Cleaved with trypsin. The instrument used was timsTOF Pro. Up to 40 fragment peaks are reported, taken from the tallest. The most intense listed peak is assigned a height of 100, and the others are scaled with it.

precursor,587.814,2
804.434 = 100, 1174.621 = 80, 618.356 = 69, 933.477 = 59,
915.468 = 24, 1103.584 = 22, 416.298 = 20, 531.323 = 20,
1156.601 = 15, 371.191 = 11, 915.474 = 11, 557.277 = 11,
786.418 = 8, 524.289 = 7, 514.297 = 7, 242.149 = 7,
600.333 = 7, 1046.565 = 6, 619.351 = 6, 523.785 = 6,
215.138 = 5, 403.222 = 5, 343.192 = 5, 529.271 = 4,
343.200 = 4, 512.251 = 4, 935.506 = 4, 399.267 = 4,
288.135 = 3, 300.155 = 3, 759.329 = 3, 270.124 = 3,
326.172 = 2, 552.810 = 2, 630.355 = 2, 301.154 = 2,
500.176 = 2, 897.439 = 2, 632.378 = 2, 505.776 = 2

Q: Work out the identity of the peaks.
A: y3 at 416.298, y4 at 531.323, y5 at 618.356, y6 at 804.434, y7 at 933.477, y8 at 1046.565, y8^2 at 523.785, y9 at 1103.584, b3 at 242.149, b4 at 371.191, b5 at 557.277, b7 at 759.329, y3-NH3 at 399.267, y4-NH3 at 514.297, y6-H2O at 786.418, y7-H2O at 915.468, prec at 1174.621, int. GLE at 300.155

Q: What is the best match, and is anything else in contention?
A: AGLEWSDLKR - confident

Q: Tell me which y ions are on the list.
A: y3, y4, y5, y6, y7, y8 and y9.

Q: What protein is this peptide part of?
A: Cyclopropane-fatty-acyl-phospholipid synthase (CCNA_01494, A0A0H3C6R6), residues 342 to 351.

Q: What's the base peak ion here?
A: Peak at m/z 804.434, assigned y6: the last 6 residues (WSDLKR), charge 1+.